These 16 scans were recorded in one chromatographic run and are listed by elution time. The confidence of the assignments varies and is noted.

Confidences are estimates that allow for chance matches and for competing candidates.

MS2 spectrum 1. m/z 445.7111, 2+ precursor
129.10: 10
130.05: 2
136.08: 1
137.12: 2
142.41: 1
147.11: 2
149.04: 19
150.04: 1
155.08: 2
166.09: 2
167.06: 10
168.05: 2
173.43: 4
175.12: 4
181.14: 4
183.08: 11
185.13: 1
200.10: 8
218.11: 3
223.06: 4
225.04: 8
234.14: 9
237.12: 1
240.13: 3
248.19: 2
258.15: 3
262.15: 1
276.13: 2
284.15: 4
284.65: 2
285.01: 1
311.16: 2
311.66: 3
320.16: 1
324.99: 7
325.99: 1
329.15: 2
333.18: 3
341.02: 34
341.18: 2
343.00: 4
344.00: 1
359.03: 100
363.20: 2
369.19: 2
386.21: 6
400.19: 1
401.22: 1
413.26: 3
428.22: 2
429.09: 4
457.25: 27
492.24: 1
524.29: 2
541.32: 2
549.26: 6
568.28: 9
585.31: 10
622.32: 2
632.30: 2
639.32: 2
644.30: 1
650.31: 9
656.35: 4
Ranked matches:
1) SM[+15.9949]AQGPQR (0.45)
2) K[+8.0142]M[+15.9949]DSGYR[+10.0083] (0.15)
3) anything else (0.40)
Assigned peaks (best match): y4+ (457.25); y5+ (585.31); y5-NH3+ (568.28); y6+ (656.35); y1+ (175.12); y5-NH3++ (284.65); y6-NH3+ (639.32); y6-NH3++ (320.16)

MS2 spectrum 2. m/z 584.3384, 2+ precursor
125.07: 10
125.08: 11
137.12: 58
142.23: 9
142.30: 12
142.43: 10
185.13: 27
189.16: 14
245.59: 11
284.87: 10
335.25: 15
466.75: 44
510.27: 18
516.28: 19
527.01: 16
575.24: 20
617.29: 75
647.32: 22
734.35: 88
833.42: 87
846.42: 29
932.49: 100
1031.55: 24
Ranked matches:
1) K[+8.0142]VVVSHSTHR[+10.0083] (0.99)
Chemical formula: C37[13C]12H84N12[15N]6O14
Theoretical neutral mass: 1166.6639 Da
Share of listed intensity explained: 61%
Order not fixed by the main ion series: S7-H9
Assigned peaks: y8+ (932.49); y6+ (734.35); y7+ (833.42); y8++ (466.75); y1+ (185.13); y9+ (1031.55); y5+ (647.32); y9++ (516.28); y4+ (510.27); b3+ (335.25)

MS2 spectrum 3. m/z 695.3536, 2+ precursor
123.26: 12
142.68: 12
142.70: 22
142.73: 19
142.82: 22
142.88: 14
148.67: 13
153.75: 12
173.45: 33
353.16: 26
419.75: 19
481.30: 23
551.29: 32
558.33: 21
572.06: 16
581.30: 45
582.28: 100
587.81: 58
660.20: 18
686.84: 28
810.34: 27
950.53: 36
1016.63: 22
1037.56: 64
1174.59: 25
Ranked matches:
1) SQHSGNAQVTQTK[+4.0251] (0.85)
2) anything else (0.15)
Chemical formula: C55H88[2H]4N20O22
Theoretical neutral mass: 1388.6946 Da
Share of listed intensity explained: 40%
Order not fixed by the main ion series: S1-Q2, G5-Q8, T10-K13
Assigned peaks: y10+ (1037.56); y11++ (587.81); y9+ (950.53); prec-NH3++ (686.84); b8+ (810.34); b3+ (353.16); y11+ (1174.59); y4+ (481.30)

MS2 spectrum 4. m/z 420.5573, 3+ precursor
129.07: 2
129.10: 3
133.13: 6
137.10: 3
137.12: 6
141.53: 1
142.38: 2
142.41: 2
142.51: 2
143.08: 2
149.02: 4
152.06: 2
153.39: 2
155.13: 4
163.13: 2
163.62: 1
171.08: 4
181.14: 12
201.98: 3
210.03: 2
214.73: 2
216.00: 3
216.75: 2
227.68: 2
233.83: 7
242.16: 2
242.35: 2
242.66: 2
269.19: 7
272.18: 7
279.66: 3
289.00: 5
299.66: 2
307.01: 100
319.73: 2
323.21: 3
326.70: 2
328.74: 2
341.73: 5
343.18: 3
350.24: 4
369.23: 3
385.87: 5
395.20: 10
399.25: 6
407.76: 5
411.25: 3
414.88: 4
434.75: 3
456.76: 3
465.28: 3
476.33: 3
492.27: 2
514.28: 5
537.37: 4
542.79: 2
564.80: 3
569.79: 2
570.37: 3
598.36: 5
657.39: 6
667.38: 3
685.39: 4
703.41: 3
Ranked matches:
1) NTDDDR[+6.0201]PPR[+6.0201]R[+6.0201] (0.98)
Chemical formula: C30[13C]18H80N20O19
Theoretical neutral mass: 1258.6512 Da
Share of listed intensity explained: 20%
Order not fixed by the main ion series: N1-D3, P7-R9
Assigned peaks: y1+ (181.14); y4++ (269.19); y6-NH3++ (399.25); y5-NH3++ (341.73); y8-NH3++ (514.28); y6++ (407.76); y4+ (537.37); prec-NH3+++ (414.88); y5++ (350.24); y7++ (465.28); y9-NH3++ (564.80); y7-NH3++ (456.76); y1-H2O+ (163.13); y2-NH3++ (163.62)

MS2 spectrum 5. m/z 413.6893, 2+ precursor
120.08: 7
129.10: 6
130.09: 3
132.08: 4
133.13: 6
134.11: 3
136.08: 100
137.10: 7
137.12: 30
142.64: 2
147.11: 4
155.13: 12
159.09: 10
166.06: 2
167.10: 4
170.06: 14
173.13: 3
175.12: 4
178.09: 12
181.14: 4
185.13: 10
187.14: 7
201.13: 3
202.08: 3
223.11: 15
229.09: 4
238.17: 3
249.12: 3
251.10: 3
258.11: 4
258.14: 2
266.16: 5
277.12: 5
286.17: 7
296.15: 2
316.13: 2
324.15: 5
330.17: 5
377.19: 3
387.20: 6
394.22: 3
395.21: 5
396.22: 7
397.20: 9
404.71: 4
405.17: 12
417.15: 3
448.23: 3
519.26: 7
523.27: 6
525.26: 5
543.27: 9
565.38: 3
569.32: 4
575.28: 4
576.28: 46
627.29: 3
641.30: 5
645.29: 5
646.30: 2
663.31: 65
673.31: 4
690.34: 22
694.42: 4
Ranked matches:
1) YSGGNYR[+10.0083] (0.95)
Chemical formula: C29[13C]6H49N7[15N]4O12
Theoretical neutral mass: 825.3645 Da
Share of listed intensity explained: 47%
Order not fixed by the main ion series: G4-Y6
Assigned peaks: imm. Y (136.08); y6+ (663.31); y5+ (576.28); a2+ (223.11); prec-NH3++ (405.17); y1+ (185.13); y4+ (519.26); y6-H2O+ (645.29); int GGN (229.09); b2+ (251.10); int SGG (202.08); int SGGN (316.13)

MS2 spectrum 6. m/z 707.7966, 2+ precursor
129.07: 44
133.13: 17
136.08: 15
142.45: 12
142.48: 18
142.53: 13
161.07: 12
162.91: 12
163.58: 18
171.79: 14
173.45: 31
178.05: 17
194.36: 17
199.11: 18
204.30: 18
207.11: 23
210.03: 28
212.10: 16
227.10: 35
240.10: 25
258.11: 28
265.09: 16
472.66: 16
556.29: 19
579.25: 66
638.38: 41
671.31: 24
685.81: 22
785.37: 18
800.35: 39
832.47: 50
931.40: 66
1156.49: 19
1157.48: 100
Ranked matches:
1) EQPEMEDANSEK[+8.0142] (0.90)
Chemical formula: C49[13C]6H87N13[15N]2O26S
Theoretical neutral mass: 1413.5809 Da
Share of listed intensity explained: 40%
Order not fixed by the main ion series: E1-Q2, P3-E4, A8-K12
Assigned peaks: y10+ (1157.48); y10++ (579.25); y8+ (931.40); y7+ (800.35); b2+ (258.11); b2-H2O+ (240.10); y6+ (671.31); y5+ (556.29)

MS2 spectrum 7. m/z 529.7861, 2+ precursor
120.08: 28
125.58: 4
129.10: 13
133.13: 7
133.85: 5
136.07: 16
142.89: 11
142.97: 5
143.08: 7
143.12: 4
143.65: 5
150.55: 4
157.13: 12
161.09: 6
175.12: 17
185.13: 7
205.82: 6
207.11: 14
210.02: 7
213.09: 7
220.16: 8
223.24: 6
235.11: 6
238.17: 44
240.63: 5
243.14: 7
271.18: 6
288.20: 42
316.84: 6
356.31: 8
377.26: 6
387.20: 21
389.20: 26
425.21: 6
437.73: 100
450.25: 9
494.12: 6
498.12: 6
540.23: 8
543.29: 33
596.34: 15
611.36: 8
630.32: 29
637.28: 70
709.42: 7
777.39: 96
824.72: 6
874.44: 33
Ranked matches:
1) IAPPETPDSK[+4.0251] (0.55)
2) anything else (0.45)
Assigned peaks: y8++ (437.73); y7+ (777.39); int PPETPD (637.28); y2+ (238.17); y8+ (874.44); y7++ (389.20); a2+ (157.13); y4+ (450.25); y2-H2O+ (220.16); b2+ (185.13); y1-H2O+ (133.13); int PD (213.09); int PPET (425.21)

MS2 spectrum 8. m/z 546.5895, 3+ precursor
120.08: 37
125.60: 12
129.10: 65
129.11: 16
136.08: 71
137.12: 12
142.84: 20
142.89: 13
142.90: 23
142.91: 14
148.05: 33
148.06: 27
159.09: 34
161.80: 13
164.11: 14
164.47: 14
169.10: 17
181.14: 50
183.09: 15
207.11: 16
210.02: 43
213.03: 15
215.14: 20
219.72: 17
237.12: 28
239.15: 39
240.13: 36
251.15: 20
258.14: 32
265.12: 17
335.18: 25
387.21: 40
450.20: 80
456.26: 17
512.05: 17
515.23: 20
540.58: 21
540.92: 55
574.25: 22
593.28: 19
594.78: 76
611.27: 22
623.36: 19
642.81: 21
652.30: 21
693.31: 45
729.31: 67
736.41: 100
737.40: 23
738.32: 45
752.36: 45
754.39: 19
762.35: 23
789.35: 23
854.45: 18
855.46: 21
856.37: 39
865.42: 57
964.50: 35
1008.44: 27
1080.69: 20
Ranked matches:
1) R[+6.0201]GDDWNDR[+6.0201]EWDR[+6.0201] (0.70)
2) anything else (0.30)
Assigned peaks: b4+ (450.20); y8++ (594.78); b11++ (729.31); prec-NH3+++ (540.92); y1+ (181.14); y11++ (738.32); y5++ (387.21); imm. W (159.09); b3+ (335.18); y9++ (652.30); prec-H2O+++ (540.58); y4-H2O+ (593.28); y1-NH3+ (164.11)

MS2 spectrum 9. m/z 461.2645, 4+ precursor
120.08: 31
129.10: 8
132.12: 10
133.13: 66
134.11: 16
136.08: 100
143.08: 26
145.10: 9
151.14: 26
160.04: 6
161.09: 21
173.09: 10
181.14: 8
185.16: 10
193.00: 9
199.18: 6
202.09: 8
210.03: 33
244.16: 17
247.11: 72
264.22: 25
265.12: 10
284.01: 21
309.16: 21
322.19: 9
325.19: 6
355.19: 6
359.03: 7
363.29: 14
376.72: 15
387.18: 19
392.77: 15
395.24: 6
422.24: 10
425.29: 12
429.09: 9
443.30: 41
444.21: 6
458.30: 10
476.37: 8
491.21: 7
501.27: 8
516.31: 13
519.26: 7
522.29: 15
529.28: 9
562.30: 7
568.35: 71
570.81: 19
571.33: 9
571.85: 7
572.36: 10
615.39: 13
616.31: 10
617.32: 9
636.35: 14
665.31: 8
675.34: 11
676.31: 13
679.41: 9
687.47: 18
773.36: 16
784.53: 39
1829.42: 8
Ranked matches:
1) EYEK[+4.0251]EQDK[+4.0251]PPNLVLK[+4.0251] (0.90)
Chemical formula: C82H120[2H]12N20O27
Theoretical neutral mass: 1841.0324 Da
Share of listed intensity explained: 35%
Order not fixed by the main ion series: E1-K8, P10-N11
Assigned peaks: imm. Y (136.08); y1-H2O+ (133.13); y7+ (784.53); y1+ (151.14); y2+ (264.22); int PPN (309.16); y6+ (687.47); y1-NH3+ (134.11); y7++ (392.77); y3+ (363.29); a2+ (265.12); int PPNL (422.24); y4+ (476.37); b5-H2O+ (665.31); y10-NH3++ (571.85); int PNL (325.19)

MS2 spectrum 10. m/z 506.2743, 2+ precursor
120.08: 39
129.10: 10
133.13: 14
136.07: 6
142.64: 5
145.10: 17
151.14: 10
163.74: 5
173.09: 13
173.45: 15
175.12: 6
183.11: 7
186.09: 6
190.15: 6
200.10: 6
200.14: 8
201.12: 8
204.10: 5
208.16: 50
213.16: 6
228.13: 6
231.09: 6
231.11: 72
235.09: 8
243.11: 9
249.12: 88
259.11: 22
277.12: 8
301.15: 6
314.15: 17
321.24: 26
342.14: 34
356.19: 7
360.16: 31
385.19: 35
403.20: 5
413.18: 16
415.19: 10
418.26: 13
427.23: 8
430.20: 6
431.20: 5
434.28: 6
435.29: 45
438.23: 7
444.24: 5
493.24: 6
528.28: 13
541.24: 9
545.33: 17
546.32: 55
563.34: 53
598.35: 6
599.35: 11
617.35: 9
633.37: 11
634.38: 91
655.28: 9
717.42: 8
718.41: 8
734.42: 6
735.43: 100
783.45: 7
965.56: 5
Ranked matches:
1) EFTAQNLGK[+4.0251] (0.99)
Chemical formula: C44H66[2H]4N12O15
Theoretical neutral mass: 1010.5335 Da
Share of listed intensity explained: 67%
Order not fixed by the main ion series: E1-F2
Assigned peaks: y7+ (735.43); y6+ (634.38); a2+ (249.12); y5-NH3+ (546.32); y5+ (563.34); y2+ (208.16); y4+ (435.29); imm. F (120.08); b3-H2O+ (360.16); y3+ (321.24); b2-H2O+ (259.11); int TA-CO (145.10); int AQN (314.15); y1-H2O+ (133.13); y4-NH3+ (418.26); int TA (173.09); y1+ (151.14); int TAQN (415.19); y6-NH3+ (617.35); int QN (243.11); y7-H2O+ (717.42); b2+ (277.12); int NL-CO (200.14); y7-NH3+ (718.41); int QNL (356.19); int TAQ (301.15); y2-H2O+ (190.15); int NL (228.13); int AQ (200.10); b4-H2O+ (431.20)

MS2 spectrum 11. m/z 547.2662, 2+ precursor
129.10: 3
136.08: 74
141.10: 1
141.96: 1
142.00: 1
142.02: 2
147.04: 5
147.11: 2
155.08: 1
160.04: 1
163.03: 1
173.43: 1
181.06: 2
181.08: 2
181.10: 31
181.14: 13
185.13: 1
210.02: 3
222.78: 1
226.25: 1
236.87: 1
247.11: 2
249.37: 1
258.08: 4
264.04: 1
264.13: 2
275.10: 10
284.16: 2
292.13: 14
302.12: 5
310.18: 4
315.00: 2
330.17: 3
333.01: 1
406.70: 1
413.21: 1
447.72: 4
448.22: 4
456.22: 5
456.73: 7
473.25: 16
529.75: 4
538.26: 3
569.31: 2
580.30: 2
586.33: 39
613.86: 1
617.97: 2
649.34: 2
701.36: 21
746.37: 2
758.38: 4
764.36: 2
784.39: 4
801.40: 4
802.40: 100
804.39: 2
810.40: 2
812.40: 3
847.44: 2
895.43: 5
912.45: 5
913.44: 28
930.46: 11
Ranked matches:
1) YQTDLYER[+6.0201] (0.99)
Chemical formula: C42[13C]6H70N12O17
Theoretical neutral mass: 1092.5183 Da
Share of listed intensity explained: 73%
Order not fixed by the main ion series: none
Assigned peaks: y6+ (802.40); imm. Y (136.08); y4+ (586.33); y7-NH3+ (913.44); y5+ (701.36); y3+ (473.25); b2+ (292.13); y1+ (181.14); y7+ (930.46); b2-NH3+ (275.10); y7-H2O++ (456.73); y7-H2O+ (912.45); y3-NH3+ (456.22); y6-H2O+ (784.39); y2+ (310.18); int TDL (330.17); prec-H2O++ (538.26); a2+ (264.13); y4-NH3+ (569.31)

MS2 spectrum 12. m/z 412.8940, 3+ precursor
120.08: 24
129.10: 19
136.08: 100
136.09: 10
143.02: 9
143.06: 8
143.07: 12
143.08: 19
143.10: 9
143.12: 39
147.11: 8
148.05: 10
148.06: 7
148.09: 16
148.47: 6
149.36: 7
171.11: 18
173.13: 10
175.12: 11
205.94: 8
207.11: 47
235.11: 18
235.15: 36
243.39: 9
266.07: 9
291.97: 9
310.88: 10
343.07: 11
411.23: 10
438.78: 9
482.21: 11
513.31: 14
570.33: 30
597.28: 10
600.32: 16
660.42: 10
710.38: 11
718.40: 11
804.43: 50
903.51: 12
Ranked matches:
1) VAYVSFGPHAGK[+4.0251] (0.75)
2) anything else (0.25)
Assigned peaks: imm. Y (136.08); y8+ (804.43); int AY-CO (207.11); a2+ (143.12); y6+ (570.33); imm. F (120.08); int AY (235.11); b2+ (171.11); y5+ (513.31); y9+ (903.51)

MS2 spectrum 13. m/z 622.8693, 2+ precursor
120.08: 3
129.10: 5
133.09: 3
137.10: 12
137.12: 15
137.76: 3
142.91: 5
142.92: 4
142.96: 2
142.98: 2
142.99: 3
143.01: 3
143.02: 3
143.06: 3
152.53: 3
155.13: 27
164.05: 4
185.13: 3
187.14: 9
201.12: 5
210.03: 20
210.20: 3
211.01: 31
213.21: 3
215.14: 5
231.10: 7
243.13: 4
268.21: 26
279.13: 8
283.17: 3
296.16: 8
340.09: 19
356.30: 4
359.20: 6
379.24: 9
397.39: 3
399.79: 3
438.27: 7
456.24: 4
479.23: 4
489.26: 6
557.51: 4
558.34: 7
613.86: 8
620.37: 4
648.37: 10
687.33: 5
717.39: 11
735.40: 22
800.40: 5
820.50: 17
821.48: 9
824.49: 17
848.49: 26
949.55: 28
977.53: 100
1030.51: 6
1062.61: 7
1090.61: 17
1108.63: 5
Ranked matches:
1) ER[+10.0083]PAAISIEIK[+8.0142] (0.99)
Chemical formula: C42[13C]12H95N9[15N]6O17
Theoretical neutral mass: 1243.7255 Da
Share of listed intensity explained: 54%
Order not fixed by the main ion series: P3-I6
Assigned peaks: b9+ (977.53); y1+ (155.13); y2+ (268.21); b8+ (848.49); b7+ (735.40); b10+ (1090.61); y1-H2O+ (137.12); b7-H2O+ (717.39); b6+ (648.37); y3-H2O+ (379.24); b2-NH3+ (279.13); b2+ (296.16); prec-H2O++ (613.86); y10++ (558.34); a10+ (1062.61); b9++ (489.26); b7-H2O++ (359.20); int IS (201.12); int IE-CO (215.14); int IE (243.13); int AI (185.13)

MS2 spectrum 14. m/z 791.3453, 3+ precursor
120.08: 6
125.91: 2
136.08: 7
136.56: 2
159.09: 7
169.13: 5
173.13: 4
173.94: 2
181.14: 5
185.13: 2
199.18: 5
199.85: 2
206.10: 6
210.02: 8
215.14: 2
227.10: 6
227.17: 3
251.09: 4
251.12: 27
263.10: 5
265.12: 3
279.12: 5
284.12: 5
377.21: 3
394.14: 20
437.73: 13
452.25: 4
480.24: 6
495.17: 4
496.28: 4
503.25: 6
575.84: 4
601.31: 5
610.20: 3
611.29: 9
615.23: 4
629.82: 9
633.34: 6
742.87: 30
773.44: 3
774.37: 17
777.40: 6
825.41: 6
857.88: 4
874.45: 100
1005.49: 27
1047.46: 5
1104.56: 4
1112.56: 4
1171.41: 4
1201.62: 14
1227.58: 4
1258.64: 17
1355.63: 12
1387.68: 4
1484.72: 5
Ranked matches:
1) MFDYTDDPEGPVMPGSHSVER[+6.0201] (0.99)
Chemical formula: C95[13C]6H148N26O36S2
Theoretical neutral mass: 2371.0192 Da
Share of listed intensity explained: 74%
Order not fixed by the main ion series: M1-F2, Y4-T5, G15-S16, S18-E20
Assigned peaks: y8+ (874.45); y14++ (742.87); y9+ (1005.49); a2+ (251.12); b3+ (394.14); y12+ (1258.64); y11+ (1201.62); y8++ (437.73); y12++ (629.82); int PEGPVM (611.29); imm. Y (136.08); imm. F (120.08); int PEGPV (480.24); y9++ (503.25); int PE (227.10); y7+ (777.40); y5+ (633.34); int PEG (284.12); y1+ (181.14); y14+ (1484.72); y19++ (1047.46); int FD (263.10); y11++ (601.31); b2+ (279.12); y4+ (496.28); y10+ (1104.56); y13+ (1387.68); b10+ (1171.41); y16++ (857.88)

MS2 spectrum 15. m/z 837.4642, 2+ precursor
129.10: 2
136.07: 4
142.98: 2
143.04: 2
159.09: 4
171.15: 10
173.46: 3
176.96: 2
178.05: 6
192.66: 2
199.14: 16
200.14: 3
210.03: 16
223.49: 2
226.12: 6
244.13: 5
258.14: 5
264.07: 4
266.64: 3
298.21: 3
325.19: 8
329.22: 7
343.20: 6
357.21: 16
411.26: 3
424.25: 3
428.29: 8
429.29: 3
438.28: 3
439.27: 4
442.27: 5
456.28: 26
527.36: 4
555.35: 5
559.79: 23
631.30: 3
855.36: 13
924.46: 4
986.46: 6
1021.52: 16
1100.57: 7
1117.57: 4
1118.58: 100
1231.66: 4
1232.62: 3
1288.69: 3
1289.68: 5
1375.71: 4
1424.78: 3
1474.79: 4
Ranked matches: no confident match

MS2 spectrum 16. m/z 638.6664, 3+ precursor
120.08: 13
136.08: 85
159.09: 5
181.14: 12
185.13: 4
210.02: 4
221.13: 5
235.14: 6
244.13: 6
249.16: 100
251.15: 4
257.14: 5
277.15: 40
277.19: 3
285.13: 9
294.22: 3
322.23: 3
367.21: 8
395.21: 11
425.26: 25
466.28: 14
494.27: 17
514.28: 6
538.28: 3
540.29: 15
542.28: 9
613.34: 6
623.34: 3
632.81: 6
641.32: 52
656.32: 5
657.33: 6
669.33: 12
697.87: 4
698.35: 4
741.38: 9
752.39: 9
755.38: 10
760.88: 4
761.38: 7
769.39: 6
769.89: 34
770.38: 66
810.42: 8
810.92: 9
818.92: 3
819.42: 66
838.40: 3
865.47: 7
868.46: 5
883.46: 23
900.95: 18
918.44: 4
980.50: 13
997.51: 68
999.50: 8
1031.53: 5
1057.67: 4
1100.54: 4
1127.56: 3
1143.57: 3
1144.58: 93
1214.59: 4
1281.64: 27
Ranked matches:
1) LYVGSLHFNITEDMLR[+6.0201] (0.99)
Chemical formula: C80[13C]6H134N22O25S
Theoretical neutral mass: 1912.9812 Da
Share of listed intensity explained: 81%
Order not fixed by the main ion series: none
Assigned peaks: a2+ (249.16); y9+ (1144.58); imm. Y (136.08); y8+ (997.51); y14++ (819.42); y6+ (770.38); y10++ (641.32); b2+ (277.15); y13++ (769.89); y10+ (1281.64); y3+ (425.26); y7+ (883.46); y15++ (900.95); y4+ (540.29); imm. F (120.08); y5+ (669.33); y1+ (181.14); int GSLH (395.21); int HF (285.13); y14-NH3++ (810.92); y12++ (741.38); y14-H2O++ (810.42); y13-NH3++ (761.38); y10-NH3++ (632.81); int VGS (244.13); int HF-CO (257.14); b9+ (1031.53); y13-H2O++ (760.88); y11++ (697.87); y2+ (294.22); y9-NH3+ (1127.56); b11++ (623.34)

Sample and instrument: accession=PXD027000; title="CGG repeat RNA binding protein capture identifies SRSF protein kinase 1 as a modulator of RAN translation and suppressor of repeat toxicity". The sample originates from Homo sapiens. The study captures proteins bound to CGG repeat RNA inside cells to find regulators of repeat-associated non-AUG (RAN) translation in FXTAS. HEK293T cells were SILAC-labelled, with light cells expressing a PP7-tagged AUG-nLuc control RNA, medium cells a CGG100 repeat RNA and heavy cells a GGGGCC70 repeat RNA. Tagged RNAs were pulled down via FLAG-tagged PP7 coat protein under basal conditions or after thapsigargin-induced stress, in two independent experiments. Sample details: strain: HEK293T; material: cells; extract: FLAG pull-down of PP7-tagged RNA. Protease used: trypsin. Spectra were acquired by HCD fragmentation; the instrument was Orbitrap Fusion.